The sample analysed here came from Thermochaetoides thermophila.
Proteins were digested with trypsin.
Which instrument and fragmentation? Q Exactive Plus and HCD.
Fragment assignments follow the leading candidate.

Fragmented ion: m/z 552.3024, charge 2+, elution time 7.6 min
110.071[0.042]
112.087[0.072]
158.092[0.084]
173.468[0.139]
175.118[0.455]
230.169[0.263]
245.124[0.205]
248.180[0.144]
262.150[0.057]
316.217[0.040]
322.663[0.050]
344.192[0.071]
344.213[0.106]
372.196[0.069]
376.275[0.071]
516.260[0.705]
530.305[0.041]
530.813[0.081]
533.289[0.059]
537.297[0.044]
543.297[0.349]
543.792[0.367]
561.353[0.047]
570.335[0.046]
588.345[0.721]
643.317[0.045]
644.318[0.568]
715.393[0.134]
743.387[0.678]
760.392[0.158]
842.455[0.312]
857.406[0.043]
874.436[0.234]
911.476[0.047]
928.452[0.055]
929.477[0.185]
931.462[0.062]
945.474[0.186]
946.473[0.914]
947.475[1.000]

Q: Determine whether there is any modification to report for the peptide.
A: Yes. To be listed: a TMT 6/10/11-plex tag on the N-terminus.

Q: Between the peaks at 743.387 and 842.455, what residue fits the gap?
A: The gap comes to 99.068. The residue that fits is valine (V), residue mass 99.068.

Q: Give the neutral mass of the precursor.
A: 1102.590 Da. Working: subtract the proton mass 1.00728 from the m/z, then multiply by 2.

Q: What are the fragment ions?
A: 175.12 is y1, 262.15 is y2, 588.35 is y5, 760.39 is y7, 344.21 is b1, 516.26 is b3, 644.32 is b4, 743.39 is b5, 842.46 is b6, 929.48 is b7, 158.09 is y1-NH3, 245.12 is y2-NH3, 344.19 is y3-NH3, 570.34 is y5-H2O, 911.48 is b7-H2O, 316.22 is a1, 715.39 is a5, 543.30 is parent-H2O^2+, 543.79 is parent-NH3^2+, 112.09 is imm(R-NH3), 230.17 is whole tag

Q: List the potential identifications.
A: [TMT6plex]-NGDQVVSR 0.99

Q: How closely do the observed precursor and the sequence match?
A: Taking 552.3040 as the calculated m/z, the error equals -2.8 ppm.

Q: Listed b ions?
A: b1, b3, b4, b5, b6 and b7.

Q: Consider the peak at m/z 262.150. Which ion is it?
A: m/z 262.150 represents y2, namely the last 2 residues (SR), charge 1+.

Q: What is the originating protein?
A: Uncharacterized protein (CTHT_0015440, G0S1Z9, Chaetomium thermophilum), residues 488 to 495.